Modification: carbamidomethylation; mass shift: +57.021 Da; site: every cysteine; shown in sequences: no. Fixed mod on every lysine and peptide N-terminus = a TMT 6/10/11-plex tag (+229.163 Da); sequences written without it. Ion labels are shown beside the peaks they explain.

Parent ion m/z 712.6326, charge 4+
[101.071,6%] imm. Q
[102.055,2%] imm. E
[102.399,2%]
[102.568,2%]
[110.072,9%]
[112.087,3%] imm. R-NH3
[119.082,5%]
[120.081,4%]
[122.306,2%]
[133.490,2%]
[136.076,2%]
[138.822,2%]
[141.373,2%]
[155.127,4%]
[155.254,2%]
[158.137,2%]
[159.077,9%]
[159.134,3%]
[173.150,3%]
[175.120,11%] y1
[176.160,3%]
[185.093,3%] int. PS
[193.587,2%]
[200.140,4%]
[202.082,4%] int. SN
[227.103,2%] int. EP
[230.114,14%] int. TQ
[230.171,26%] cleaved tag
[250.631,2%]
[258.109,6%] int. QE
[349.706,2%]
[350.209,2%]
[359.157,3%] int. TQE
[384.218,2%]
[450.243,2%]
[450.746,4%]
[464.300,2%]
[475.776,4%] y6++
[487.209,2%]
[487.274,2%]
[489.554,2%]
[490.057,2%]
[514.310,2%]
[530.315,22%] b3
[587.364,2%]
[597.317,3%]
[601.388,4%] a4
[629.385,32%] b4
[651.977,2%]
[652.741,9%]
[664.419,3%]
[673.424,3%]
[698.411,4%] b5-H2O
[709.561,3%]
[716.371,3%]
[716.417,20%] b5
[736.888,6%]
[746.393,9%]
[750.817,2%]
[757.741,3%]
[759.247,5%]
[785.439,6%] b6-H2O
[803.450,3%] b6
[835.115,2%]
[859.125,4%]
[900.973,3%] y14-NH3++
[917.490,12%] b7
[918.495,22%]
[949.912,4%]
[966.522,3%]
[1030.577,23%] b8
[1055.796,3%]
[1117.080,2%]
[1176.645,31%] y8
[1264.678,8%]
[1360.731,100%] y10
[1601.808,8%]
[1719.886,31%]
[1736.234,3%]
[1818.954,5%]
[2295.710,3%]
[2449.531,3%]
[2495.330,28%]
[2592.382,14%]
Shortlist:
1. SVNVSSNLVTQEPSPEETSTKR 0.90
Elemental formula: C114[13C]8H205N31[15N]2O44
Monoisotopic mass: 2846.5027 Da
Error: -0.5 ppm
Share of listed intensity explained: 55%
From protein: Zinc finger protein 184 (ZNF184, Q99676)
Protein's organism: Homo sapiens
Measured neutral mass: 2846.501 Da
Residues the ladder does not order: S1-N3, V9-E12, P13-S14, P15-E16, E17-K21

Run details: Biological source: Homo sapiens. Recorded for this sample: strain: iPSC line with NKX2-1 GFP and SFTPC tdTomato reporters; material: iPSC-derived alveolar epithelial type 2 cells; genotype: doxycycline-inducible KRAS G12D in AAVS1; extract: whole proteome; tmt mix: doxycycline vs vehicle. The protease used was trypsin. The data come from Q Exactive HF-X. Note that fragments of known charge are reported as if singly charged.